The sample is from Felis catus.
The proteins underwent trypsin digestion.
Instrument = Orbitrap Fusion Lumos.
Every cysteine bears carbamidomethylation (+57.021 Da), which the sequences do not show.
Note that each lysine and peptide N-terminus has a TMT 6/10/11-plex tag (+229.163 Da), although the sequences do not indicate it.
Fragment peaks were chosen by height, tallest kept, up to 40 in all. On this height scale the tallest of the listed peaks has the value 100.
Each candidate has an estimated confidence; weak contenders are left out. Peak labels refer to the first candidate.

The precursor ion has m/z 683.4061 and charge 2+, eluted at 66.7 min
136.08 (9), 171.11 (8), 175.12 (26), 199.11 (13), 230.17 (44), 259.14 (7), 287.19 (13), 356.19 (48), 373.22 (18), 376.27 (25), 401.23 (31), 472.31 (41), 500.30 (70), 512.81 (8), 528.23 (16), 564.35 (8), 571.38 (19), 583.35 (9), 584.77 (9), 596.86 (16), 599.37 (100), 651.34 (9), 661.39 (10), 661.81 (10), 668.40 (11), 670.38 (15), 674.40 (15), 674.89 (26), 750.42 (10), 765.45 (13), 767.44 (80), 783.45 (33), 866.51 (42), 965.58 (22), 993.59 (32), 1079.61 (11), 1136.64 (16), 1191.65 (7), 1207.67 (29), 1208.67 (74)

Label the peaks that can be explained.
175.12 y1 | 373.22 y3 | 583.35 y5 | 767.44 y7 | 866.51 y8 | 965.58 y9 | 1079.61 y10 | 287.19 b1 | 401.23 b2 | 500.30 b3 | 599.37 b4 | 783.45 b6 | 993.59 b8 | 259.14 y2-NH3 | 356.19 y3-NH3 | 750.42 y7-NH3 | 765.45 b6-H2O | 472.31 a3 | 571.38 a4 | 674.40 parent-H2O++ | 674.89 parent-NH3++ | 171.11 int(PT-CO) | 199.11 int(PT) | 230.17 whole tag

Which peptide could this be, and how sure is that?
GNVVPSPLPTR
Conf.: 0.99
Alternative assignments: none found

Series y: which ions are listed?
y1, y3, y5, y7, y8, y9 and y10.